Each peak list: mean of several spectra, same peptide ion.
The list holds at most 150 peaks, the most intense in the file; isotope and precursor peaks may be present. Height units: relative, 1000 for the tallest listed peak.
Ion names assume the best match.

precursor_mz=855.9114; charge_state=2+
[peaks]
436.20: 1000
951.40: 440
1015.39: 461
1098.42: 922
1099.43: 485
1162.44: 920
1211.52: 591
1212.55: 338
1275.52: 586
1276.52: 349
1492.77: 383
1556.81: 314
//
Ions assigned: 436.20 [b5] | 1015.39 [y8] | 1162.44 [y9] | 1275.52 [y10] | 1276.52 [y10 M+1] | 1556.81 [y13]
Proposed peptide: GPPALIFSFSQM[Oxidation]EDR
Posterior probability: 90%
Could also be: none in contention
Modified residues: oxidation on M12
Intensity explained: 53%
Backbone bonds with an ion: 4 of 14

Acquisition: The biological source of the sample is Zea mays. MS/MS fragmentation: HCD. Expect fragment mass errors of up to 0.5 m/z.